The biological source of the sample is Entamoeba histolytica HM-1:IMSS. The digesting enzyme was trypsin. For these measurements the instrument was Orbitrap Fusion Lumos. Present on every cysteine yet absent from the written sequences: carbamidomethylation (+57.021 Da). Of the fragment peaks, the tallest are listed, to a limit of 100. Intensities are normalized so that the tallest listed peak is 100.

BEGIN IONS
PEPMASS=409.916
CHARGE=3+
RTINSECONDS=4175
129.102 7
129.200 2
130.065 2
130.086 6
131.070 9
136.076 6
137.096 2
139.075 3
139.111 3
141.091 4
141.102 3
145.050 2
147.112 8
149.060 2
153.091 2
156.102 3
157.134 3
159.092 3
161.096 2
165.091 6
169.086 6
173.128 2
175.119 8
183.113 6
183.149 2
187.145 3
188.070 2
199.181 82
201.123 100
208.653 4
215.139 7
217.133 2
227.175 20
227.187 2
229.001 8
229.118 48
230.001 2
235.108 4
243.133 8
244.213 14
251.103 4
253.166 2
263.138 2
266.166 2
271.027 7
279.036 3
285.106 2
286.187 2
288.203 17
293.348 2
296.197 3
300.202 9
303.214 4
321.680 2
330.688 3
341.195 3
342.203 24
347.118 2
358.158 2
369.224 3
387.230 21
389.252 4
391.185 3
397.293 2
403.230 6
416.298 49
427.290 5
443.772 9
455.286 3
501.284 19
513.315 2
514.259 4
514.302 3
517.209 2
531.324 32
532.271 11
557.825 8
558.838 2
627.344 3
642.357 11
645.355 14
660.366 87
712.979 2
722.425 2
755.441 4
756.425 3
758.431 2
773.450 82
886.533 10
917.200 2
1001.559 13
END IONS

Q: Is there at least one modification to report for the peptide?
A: No.

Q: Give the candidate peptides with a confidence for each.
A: LLDIIEDLRK [almost certain, 99%]

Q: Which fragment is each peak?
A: {"129.102": "y1-H2O", "130.086": "y1-NH3", "147.112": "y1", "199.181": "a2", "201.123": "int(LD-CO)", "208.653": "y3++", "215.139": "int(IE-CO)", "227.175": "b2", "229.118": "int(LD)", "243.133": "int(IE)", "266.166": "y4++", "286.187": "y2-NH3", "303.214": "y2", "321.680": "y5-H2O++", "330.688": "y5++", "342.203": "b3", "358.158": "int(IED)", "387.230": "y6++", "416.298": "y3", "427.290": "a4", "443.772": "y7++", "455.286": "b4", "501.284": "y8++", "513.315": "y4-H2O", "514.259": "int(EDLR)", "514.302": "y4-NH3", "531.324": "y4", "557.825": "y9++", "642.357": "y5-H2O", "660.366": "y5", "755.441": "y6-H2O", "756.425": "y6-NH3", "773.450": "y6", "886.533": "y7", "1001.559": "y8"}

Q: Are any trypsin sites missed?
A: Total missed: 1 (after R9).

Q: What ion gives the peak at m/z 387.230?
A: The peak at m/z 387.230 comes from y6++, that is, the last 6 residues (IEDLRK), charge 2+.